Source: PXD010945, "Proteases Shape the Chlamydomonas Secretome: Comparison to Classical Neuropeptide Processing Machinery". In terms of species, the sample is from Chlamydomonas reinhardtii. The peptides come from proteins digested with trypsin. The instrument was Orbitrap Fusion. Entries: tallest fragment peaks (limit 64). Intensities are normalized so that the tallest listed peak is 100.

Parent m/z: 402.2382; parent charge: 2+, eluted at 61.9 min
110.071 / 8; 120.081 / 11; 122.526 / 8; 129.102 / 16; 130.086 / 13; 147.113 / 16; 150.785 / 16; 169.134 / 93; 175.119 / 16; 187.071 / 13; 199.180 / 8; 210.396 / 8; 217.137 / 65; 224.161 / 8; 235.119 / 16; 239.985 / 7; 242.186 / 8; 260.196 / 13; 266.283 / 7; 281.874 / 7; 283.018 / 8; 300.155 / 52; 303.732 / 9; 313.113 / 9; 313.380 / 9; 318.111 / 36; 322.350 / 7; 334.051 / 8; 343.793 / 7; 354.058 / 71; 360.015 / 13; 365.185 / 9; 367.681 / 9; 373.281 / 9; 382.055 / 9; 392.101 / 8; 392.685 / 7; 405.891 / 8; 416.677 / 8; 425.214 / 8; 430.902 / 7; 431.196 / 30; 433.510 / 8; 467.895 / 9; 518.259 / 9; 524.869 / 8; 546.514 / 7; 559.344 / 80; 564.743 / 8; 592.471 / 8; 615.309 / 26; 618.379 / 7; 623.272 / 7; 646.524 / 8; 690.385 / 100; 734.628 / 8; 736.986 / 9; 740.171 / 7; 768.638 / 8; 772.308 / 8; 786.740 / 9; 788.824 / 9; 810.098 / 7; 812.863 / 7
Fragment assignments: {"y1-H2O": 129.102, "y1-NH3": 130.086, "y1": 147.113, "a2": 217.137, "y2-H2O": 242.186, "y2": 260.196, "int. GEL": 300.155, "int. MGE": 318.111, "y3": 373.281, "b4": 431.196, "y5": 559.344, "y6": 690.385}
Putative IDs:
#1 IMGELIK (99%)
Modified residues: none
Molecular formula: C36H66N8O10S
Theoretical neutral mass: 802.4623 Da
Backbone bonds with an ion: 5 of 6
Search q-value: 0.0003
Species: Chlamydomonas reinhardtii
Measured neutral mass: 802.462 Da